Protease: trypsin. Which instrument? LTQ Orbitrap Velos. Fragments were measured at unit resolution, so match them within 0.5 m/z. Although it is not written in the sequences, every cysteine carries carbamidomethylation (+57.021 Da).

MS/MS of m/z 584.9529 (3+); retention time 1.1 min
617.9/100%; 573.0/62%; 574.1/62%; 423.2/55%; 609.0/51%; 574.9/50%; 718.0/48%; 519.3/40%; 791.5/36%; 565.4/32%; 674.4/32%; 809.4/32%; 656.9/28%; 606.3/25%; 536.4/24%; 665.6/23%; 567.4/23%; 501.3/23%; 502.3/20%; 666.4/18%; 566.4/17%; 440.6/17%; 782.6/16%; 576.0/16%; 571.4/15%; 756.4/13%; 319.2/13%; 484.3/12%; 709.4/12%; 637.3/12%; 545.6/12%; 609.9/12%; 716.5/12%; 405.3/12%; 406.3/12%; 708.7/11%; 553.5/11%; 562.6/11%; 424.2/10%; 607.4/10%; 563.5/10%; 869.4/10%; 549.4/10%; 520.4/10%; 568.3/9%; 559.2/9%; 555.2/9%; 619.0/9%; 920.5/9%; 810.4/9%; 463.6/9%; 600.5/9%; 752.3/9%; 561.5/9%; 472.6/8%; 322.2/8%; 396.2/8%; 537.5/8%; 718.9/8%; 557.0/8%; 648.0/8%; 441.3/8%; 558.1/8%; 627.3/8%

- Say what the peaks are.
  [(322.2, "y2"), (423.2, "y3"), (536.4, "y4"), (637.3, "y5"), (752.3, "y6"), (809.4, "y7"), (440.6, "y8²⁺"), (617.9, "y12²⁺"), (674.4, "y13²⁺"), (718.0, "y14²⁺"), (791.5, "y15²⁺"), (319.2, "b3"), (519.3, "b5"), (606.3, "b6"), (716.5, "b15²⁺"), (501.3, "b5-H2O or b11²⁺"), (424.2, "y3 isotope"), (520.4, "b5 isotope"), (537.5, "y4 isotope"), (607.4, "b6 isotope"), (810.4, "y7 isotope")]

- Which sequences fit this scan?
  GNFSLSGPLAGDTLTM[Oxidation]R
Estimated probability: 0.99

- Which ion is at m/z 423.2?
  At m/z 423.2: y3, corresponding to the last 3 residues (TMR), charge 1+.

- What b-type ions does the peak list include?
  b3, b5, b6 and b15.

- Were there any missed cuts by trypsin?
  Missed cleavages: none.

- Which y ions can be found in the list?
  y2, y3, y4, y5, y6, y7, y8, y12, y13, y14 and y15.